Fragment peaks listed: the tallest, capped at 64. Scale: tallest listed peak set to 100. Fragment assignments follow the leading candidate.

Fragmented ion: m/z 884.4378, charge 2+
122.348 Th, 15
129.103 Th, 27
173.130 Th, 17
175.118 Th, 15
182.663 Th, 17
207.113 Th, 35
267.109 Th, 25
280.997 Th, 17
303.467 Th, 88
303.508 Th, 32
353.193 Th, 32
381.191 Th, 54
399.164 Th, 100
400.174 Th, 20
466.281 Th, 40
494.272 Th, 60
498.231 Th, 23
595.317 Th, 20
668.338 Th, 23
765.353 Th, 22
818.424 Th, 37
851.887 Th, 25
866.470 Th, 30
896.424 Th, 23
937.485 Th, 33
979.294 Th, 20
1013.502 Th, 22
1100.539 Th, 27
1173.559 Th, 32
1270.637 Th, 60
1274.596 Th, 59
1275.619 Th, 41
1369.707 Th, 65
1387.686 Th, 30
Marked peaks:
399.164,y3 +HEN
498.231,y4 +V
668.338,y6 +GL
1173.559,y11
1274.596,y12 +T
1387.686,y13 +I
381.191,b4
494.272,b5 +I
595.317,b6 +T
937.485,b10
1100.539,b11 +Y
1270.637,b13 +GL
1369.707,b14 +V
818.424,b16 2+ +HE
129.103,a2
353.193,a4
466.281,a5
267.109,HE internal
Proposed peptide: VGSHITGGDLYGLVHEN, probability 0.99
Elemental formula: C77H118N22O26; Theoretical neutral mass: 1766.8588 Da; Precursor error: +1.3 ppm; Organism: Drosophila melanogaster; Order not fixed by the main ion series: V1-H4, G7-L10, G12-L13, H15-E16

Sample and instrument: The origin of the sample is Drosophila melanogaster. Recorded for this sample: material: cultured cells; medium: Schneider's Drosophila medium; time: 48 h. Proteins were digested with trypsin. Spectra were recorded on Q Exactive HF using HCD fragmentation.